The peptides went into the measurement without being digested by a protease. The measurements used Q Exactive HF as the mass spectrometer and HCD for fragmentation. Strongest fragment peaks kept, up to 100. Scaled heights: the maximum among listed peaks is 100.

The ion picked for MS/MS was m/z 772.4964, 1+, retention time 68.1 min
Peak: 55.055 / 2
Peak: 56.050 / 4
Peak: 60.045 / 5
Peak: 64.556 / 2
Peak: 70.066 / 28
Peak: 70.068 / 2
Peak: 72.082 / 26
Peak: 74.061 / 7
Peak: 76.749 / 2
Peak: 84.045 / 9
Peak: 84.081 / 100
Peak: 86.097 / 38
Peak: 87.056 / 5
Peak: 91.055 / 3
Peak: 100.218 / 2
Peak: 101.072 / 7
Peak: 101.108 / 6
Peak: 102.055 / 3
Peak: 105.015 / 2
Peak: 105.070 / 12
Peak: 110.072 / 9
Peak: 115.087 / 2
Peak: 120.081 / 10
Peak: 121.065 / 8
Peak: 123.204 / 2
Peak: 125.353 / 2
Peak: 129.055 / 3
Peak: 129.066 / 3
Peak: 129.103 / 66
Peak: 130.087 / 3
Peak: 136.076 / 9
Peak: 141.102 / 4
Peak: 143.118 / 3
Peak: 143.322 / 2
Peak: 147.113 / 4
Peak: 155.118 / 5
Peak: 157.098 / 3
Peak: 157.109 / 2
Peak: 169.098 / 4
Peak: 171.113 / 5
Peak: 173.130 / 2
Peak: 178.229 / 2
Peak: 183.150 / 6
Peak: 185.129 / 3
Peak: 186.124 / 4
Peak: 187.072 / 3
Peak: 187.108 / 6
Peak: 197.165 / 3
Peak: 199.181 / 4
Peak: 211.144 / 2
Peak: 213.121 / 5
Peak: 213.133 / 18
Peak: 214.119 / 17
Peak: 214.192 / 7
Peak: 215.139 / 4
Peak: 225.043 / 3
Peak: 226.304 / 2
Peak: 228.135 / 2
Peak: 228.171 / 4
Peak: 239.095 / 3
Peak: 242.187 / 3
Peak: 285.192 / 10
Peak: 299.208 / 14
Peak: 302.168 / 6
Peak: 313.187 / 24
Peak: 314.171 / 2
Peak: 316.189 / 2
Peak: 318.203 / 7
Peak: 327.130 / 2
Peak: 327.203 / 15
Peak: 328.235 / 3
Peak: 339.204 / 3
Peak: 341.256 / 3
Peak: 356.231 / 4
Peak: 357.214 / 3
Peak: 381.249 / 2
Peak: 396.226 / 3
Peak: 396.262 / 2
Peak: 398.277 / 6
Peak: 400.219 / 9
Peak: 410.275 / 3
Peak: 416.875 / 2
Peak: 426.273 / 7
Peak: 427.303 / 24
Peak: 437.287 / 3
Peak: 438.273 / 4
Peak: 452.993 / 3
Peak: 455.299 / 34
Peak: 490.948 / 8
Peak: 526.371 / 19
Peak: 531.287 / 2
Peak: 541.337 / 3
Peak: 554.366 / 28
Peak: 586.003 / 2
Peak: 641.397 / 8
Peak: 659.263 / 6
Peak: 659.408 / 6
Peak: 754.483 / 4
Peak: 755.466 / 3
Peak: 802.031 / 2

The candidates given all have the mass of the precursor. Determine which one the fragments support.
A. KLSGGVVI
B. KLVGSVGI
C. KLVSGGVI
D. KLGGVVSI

Chosen: D (KLGGVVSI). Matches among the b and y ions: 2 for A, 4 for B, 3 for C and 7 for D.

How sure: 95%
Peak assignments:
imm(S)	60.045
imm(V)	72.082
imm(K-NH3)	84.081
imm(L/I)	86.097
a_1	101.108
int(GGV)	214.119
a_2	214.192
int(LGG)	228.135
b_2	242.187
b_3	299.208
int(GGVV)	313.187
y_3	318.203
int(LGGV)	327.203
a_4	328.235
b_4-NH3	339.204
b_4	356.231
a_5	427.303
b_5-H2O	437.287
b_5-NH3	438.273
b_5	455.299
a_6	526.371
b_6	554.366
b_7	641.397
precursor-H2O	754.483
precursor-NH3	755.466